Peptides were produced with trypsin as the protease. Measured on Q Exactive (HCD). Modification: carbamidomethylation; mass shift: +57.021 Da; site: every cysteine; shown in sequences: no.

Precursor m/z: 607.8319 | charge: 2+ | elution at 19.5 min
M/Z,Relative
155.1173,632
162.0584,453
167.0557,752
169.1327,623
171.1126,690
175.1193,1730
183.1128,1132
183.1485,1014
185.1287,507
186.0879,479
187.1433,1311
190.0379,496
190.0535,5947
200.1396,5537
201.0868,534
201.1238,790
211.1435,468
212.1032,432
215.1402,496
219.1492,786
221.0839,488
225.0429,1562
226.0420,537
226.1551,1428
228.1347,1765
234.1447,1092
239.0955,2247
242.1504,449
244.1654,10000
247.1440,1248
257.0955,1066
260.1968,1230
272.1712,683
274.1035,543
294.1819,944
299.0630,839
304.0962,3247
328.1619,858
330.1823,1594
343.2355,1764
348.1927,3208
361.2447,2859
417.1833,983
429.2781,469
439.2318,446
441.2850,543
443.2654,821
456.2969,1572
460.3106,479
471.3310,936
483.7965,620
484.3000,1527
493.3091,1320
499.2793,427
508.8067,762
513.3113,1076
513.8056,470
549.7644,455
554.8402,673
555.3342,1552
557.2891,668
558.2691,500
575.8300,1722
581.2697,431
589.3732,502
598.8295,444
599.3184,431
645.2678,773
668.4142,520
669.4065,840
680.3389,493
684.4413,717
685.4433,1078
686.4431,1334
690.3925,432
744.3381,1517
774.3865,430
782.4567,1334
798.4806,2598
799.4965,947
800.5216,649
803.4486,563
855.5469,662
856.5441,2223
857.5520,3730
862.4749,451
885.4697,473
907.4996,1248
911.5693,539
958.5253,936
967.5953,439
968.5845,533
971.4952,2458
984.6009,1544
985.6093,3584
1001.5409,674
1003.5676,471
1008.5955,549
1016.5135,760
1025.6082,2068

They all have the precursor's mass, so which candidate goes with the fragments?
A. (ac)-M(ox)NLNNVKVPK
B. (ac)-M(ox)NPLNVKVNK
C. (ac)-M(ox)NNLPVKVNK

Option A: (ac)-M(ox)NLNNVKVPK. Count of matched b and y ions: 14 for A, 5 for B and 6 for C.

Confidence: 99%
Assignments:
* 162.0584 = a1
* 190.0535 = b1
* 226.1551 = y2-H2O
* 244.1654 = y2
* 304.0962 = b2
* 328.1619 = internal NNV
* 343.2355 = y3
* 417.1833 = b3
* 441.2850 = internal NVKV
* 471.3310 = y4
* 513.3113 = y9++
* 575.8300 = parent-CH4SO++
* 581.2697 = b5-CH4SO
* 598.8295 = parent-H2O++
* 599.3184 = parent-NH3++
* 645.2678 = b5
* 680.3389 = b6-CH4SO
* 684.4413 = y6
* 744.3381 = b6
* 798.4806 = y7
* 907.4996 = b8-CH4SO
* 911.5693 = y8
* 971.4952 = b8
* 1008.5955 = y9-NH3
* 1025.6082 = y9